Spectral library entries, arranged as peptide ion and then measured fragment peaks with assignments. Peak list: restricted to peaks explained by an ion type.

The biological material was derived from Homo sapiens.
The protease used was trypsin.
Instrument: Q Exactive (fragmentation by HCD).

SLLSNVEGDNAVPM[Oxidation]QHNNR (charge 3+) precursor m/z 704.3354
- 173.128(86%) [a2]
- 175.119(2%) [y1]
- 186.087(2%) [int. NA]
- 186.124(10%) [int. NV-28]
- 201.123(50%) [b2]
- 202.082(19%) [int. SN]
- 214.118(4%) [int. NV]
- 229.118(2%) [int. VE]
- 245.095(4%) [int. PM[Oxidation]]
- 285.155(4%) [int. NAV]
- 287.098(4%) [int. GDN]
- 297.155(4%) [int. LSN-18]
- 301.117(2%) [int. DNA]
- 301.150(6%) [int. SNV]
- 314.207(6%) [b3]
- 315.166(5%) [int. LSN]
- 358.135(11%) [int. GDNA]
- 383.228(4%) [b4-18]
- 401.240(2%) [b4]
- 403.206(6%) [y3]
- 424.711(11%) [y7-64^2]
- 456.710(18%) [y7^2]
- 498.252(3%) [b5-17]
- 540.264(12%) [y4]
- 668.321(9%) [y5]
- 815.356(4%) [y6]
- 848.412(100%) [y7-64]
- 895.384(5%) [y7-17]
- 912.410(85%) [y7]
- 947.482(10%) [y8-64]
- 1011.475(7%) [y8]
- 1018.518(4%) [y9-64]
- 1082.511(2%) [y9]
- 1132.558(4%) [y10-64]
- 1304.609(7%) [y12-64]
- 1368.610(4%) [y12]
- 1433.644(3%) [y13-64]
- 1497.661(2%) [y13]
P(correct): 99%

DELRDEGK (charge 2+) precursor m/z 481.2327
- 147.113(54%) [y1]
- 186.124(16%) [y2-18]
- 187.108(8%) [y2-17]
- 204.135(79%) [y2]
- 217.081(81%) [a2]
- 245.077(38%) [b2]
- 315.167(44%) [y3-18]
- 333.177(41%) [y3]
- 359.198(38%) [y6^2]
- 385.220(9%) [int. LRD]
- 448.203(8%) [y4]
- 486.265(9%) [a4]
- 497.239(9%) [b4-17]
- 514.260(45%) [b4]
- 604.307(13%) [y5]
- 629.289(100%) [b5]
- 699.375(8%) [y6-18]
- 717.389(35%) [y6]
- 730.337(39%) [a6]
- 758.330(64%) [b6]
P(correct): 99%

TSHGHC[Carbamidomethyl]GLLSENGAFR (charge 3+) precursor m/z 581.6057
- 161.092(9%) [a2]
- 175.119(17%) [y1]
- 195.087(7%) [int. HG]
- 218.059(13%) [int. C[Carbamidomethyl]G]
- 305.161(11%) [y2-17]
- 322.189(8%) [y2]
- 369.143(20%) [b7^2]
- 425.686(11%) [b8^2]
- 450.244(18%) [y4]
- 520.226(9%) [b5]
- 564.288(40%) [y5]
- 693.331(29%) [y6]
- 737.272(19%) [b7]
- 780.361(100%) [y7]
- 822.363(11%) [a8]
- 850.371(17%) [b8]
- 893.445(19%) [y8]
P(correct): 99%

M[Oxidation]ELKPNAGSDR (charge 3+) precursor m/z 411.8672
- 175.119(65%) [y1]
- 212.104(13%) [int. PN]
- 290.147(8%) [y2]
- 377.177(12%) [y3]
- 434.199(64%) [y4]
- 505.238(36%) [y5]
- 619.286(9%) [y6]
- 699.308(13%) [y7-17]
- 716.331(100%) [y7]
P(correct): 99%

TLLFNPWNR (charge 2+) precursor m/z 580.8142
- 187.144(100%) [a2]
- 215.139(50%) [b2]
- 555.275(14%) [y4-17]
- 572.295(18%) [y4]
- 686.340(15%) [y5]
- 833.408(60%) [y6]
- 946.487(22%) [y7]
P(correct): 99%

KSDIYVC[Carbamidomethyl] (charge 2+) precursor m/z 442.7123
- 179.048(100%) [y1]
- 198.124(2%) [b2-18]
- 199.107(1%) [b2-17]
- 201.123(2%) [int. DI-28]
- 216.135(3%) [b2]
- 229.118(2%) [int. DI]
- 235.144(5%) [int. YV-28]
- 249.160(2%) [int. IY-28]
- 263.139(1%) [int. YV]
- 277.155(2%) [int. IY]
- 278.117(11%) [y2]
- 313.150(6%) [b3-18]
- 314.134(2%) [b3-17]
- 316.150(6%) [int. SDI]
- 331.160(9%) [b3]
- 392.182(3%) [int. DIY]
- 426.234(2%) [b4-18]
- 479.213(2%) [int. SDIY]
- 579.315(11%) [a5]
- 589.297(2%) [b5-18]
- 607.307(7%) [b5]
- 678.381(4%) [a6]
- 706.381(2%) [b6]
P(correct): 90%